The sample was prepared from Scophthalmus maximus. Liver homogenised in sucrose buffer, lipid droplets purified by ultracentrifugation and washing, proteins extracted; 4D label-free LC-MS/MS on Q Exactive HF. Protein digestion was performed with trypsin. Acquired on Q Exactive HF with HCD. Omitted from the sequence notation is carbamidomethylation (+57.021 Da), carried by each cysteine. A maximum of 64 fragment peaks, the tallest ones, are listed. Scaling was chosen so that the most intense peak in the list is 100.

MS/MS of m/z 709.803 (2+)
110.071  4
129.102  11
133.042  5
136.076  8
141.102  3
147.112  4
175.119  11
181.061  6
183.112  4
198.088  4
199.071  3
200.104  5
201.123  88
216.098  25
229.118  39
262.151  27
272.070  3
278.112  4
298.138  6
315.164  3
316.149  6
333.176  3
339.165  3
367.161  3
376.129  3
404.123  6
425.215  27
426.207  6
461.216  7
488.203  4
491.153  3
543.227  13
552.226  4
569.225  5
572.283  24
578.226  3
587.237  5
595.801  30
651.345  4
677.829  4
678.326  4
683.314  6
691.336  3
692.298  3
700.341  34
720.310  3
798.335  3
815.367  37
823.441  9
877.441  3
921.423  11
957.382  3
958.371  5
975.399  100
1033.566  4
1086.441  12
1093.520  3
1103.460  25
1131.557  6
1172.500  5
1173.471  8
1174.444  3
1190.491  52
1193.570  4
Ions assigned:
ion	m/z
y7	975.399
a2	201.123
y9	1190.491
b2	229.118
y6	815.367
y5	700.341
y3	425.215
y2	262.151
int(SQ)	216.098
y8	1103.460
y4	572.283
y8-H2O²⁺	543.227
y1	175.119
imm(Y)	136.076
y9-NH3	1173.471
y5-NH3	683.314
b3	316.149
b3-H2O	298.138
int(QCD)	404.123
y7-NH3	958.371
imm(C(cam))	133.042
y9-NH3²⁺	587.237
y7²⁺	488.203
int(SQ-H2O)	198.088
int(SQC)	376.129
int(SQCD)	491.153
y6-NH3	798.335
y7-H2O	957.382
Call: DLSQCDQFYSR, probability 99%
Molecular formula: C59H87N17O22S
Calculated mass: 1417.5932 Da
Intensity explained: 75%
Backbone bonds with an ion: 9 of 10
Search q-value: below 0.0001